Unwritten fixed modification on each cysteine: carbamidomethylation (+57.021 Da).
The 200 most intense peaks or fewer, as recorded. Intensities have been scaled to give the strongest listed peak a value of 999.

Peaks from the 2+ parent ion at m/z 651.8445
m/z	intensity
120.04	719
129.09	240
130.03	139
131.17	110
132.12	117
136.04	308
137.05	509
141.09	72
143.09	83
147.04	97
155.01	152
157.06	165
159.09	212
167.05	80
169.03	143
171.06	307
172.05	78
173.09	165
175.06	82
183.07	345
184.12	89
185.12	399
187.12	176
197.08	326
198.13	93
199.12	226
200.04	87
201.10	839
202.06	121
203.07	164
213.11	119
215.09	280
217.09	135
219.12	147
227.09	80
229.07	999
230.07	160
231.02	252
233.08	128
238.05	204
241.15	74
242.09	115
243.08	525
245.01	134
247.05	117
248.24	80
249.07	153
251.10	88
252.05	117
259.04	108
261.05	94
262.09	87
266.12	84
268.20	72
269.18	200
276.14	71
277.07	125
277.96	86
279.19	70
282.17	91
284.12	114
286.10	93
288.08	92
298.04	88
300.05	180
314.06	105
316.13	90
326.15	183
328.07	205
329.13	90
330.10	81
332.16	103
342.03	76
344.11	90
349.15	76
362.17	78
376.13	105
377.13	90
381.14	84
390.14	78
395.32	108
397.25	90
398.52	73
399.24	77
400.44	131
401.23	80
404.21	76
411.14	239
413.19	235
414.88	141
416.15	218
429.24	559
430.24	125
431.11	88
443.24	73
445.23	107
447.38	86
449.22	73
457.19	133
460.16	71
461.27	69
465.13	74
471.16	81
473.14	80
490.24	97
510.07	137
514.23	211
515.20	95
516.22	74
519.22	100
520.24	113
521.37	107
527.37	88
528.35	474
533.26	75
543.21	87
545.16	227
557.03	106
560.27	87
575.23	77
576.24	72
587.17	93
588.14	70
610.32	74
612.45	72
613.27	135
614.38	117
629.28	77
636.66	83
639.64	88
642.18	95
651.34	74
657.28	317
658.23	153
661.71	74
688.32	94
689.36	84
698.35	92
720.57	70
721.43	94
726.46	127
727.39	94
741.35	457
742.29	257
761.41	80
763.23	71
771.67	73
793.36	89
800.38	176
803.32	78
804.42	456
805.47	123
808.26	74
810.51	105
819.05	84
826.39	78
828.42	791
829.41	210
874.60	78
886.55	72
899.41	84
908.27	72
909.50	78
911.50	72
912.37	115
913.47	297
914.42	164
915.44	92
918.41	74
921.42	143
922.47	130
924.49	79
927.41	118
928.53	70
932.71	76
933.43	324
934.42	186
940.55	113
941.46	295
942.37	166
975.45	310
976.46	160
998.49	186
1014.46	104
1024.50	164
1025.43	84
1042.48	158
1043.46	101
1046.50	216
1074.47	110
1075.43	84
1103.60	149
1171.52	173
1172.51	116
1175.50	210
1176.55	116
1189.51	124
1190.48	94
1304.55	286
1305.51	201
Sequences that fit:
1. IDVFSPVEFNK(+8.01) | 99%
Mods: a heavy SILAC label on K11 | Formula: C55[13C]6H91N11[15N]2O18 | Theoretical neutral mass: 1301.6747 Da | Error: -0.2 ppm | Explained intensity: 23% | Backbone bonds with an ion: 9 of 10 | Protein: Vacuolar protein sorting-associated protein 51 homolog (VPS51, Q9UID3) | Residues: 686-696 | Observed mass: 1301.674 Da | Stretches of unproven order: P6-V7
Peaks accounted for: 229.07: b2, 201.10: a2, 828.42: y7, 120.04: immonium F, 137.05: y1-H2O, 741.35: y6, 975.45: y8, 742.29: y6 iso1, 545.16: y4, 416.15: y3, 829.41: y7 iso1, 328.07: b3, 269.18: y2, 976.46: y8 iso1, 155.01: y1, 457.19: b4-H2O, 1189.51: y10, 1074.47: y9, 1190.48: y10 iso1, 251.10: y2-H2O, 1075.43: y9 iso1, 399.24: y3-NH3

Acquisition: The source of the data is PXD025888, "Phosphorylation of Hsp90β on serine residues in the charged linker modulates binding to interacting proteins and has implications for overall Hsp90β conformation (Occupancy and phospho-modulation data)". Derived from Homo sapiens. Mass spectrometer used: Orbitrap Fusion. Fragments were measured at unit resolution, so match them within 0.5 m/z.